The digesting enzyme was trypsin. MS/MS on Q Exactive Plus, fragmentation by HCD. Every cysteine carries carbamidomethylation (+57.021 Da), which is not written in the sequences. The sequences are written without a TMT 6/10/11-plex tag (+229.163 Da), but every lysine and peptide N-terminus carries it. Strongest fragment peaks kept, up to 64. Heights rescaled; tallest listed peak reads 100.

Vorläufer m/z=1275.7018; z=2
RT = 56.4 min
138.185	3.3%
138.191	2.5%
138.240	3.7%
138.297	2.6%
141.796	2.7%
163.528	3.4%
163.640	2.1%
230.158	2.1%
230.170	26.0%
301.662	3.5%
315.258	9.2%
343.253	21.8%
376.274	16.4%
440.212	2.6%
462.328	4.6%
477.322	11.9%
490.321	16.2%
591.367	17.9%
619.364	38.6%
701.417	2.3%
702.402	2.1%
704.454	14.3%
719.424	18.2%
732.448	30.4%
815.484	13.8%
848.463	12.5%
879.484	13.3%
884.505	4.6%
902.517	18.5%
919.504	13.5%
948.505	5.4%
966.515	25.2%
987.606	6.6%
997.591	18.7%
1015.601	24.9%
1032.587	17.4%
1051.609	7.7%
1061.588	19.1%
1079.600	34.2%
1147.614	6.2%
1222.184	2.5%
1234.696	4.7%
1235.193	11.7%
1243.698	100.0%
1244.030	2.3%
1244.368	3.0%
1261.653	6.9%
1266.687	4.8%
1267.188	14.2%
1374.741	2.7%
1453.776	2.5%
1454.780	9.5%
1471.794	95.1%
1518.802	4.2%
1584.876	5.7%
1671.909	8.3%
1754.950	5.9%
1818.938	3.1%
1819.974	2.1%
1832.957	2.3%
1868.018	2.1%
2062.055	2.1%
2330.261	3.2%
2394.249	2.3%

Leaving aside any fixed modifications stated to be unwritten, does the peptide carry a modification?
Yes. To be listed: oxidation on M5.

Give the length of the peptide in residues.
18 residues in total.

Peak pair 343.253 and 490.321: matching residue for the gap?
Peak-to-peak difference 147.068; matches phenylalanine (F), residue mass 147.068.

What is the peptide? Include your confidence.
LFEIM(ox)SIPLNDIAEQNTK
Probability: 99%
Competing matches: none found

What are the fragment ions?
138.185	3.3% [unassigned]
138.191	2.5% [unassigned]
138.240	3.7% [unassigned]
138.297	2.6% [unassigned]
141.796	2.7% [unassigned]
163.528	3.4% [unassigned]
163.640	2.1% [unassigned]
230.158	2.1% [unassigned]
230.170	26.0% [cleaved tag]
301.662	3.5% [unassigned]
315.258	9.2% [a1]
343.253	21.8% [b1]
376.274	16.4% [y1]
440.212	2.6% [internal-PLND]
462.328	4.6% [a2]
477.322	11.9% [y2]
490.321	16.2% [b2]
591.367	17.9% [y3]
619.364	38.6% [b3]
701.417	2.3% [y4-18]
702.402	2.1% [y4-17]
704.454	14.3% [a4]
719.424	18.2% [y4]
732.448	30.4% [b4]
815.484	13.8% [b5-64]
848.463	12.5% [y5]
879.484	13.3% [b5]
884.505	4.6% [unassigned]
902.517	18.5% [b6-64]
919.504	13.5% [y6]
948.505	5.4% [b6-18]
966.515	25.2% [b6]
987.606	6.6% [unassigned]
997.591	18.7% [unassigned]
1015.601	24.9% [b7-64]
1032.587	17.4% [y7]
1051.609	7.7% [a7]
1061.588	19.1% [b7-18]
1079.600	34.2% [b7]
1147.614	6.2% [y8]
1222.184	2.5% [unassigned]
1234.696	4.7% [unassigned]
1235.193	11.7% [unassigned]
1243.698	100.0% [prec-64(2+)]
1244.030	2.3% [unassigned]
1244.368	3.0% [unassigned]
1261.653	6.9% [y9]
1266.687	4.8% [prec-18(2+)]
1267.188	14.2% [prec-17(2+)]
1374.741	2.7% [y10]
1453.776	2.5% [y11-18]
1454.780	9.5% [unassigned]
1471.794	95.1% [y11]
1518.802	4.2% [b11]
1584.876	5.7% [y12]
1671.909	8.3% [y13]
1754.950	5.9% [y14-64]
1818.938	3.1% [y14]
1819.974	2.1% [unassigned]
1832.957	2.3% [unassigned]
1868.018	2.1% [y15-64]
2062.055	2.1% [unassigned]
2330.261	3.2% [unassigned]
2394.249	2.3% [unassigned]

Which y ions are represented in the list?
y1, y2, y3, y4, y5, y6, y7, y8, y9, y10, y11, y12, y13 and y14.

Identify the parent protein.
Glycine betaine/L-proline ABC transporter substrate-binding protein ProX (proX, A0A6P1ZF96), residues 288 to 305.

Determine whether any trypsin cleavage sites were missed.
There are none.

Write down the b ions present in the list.
b1, b2, b3, b4, b5, b6, b7 and b11.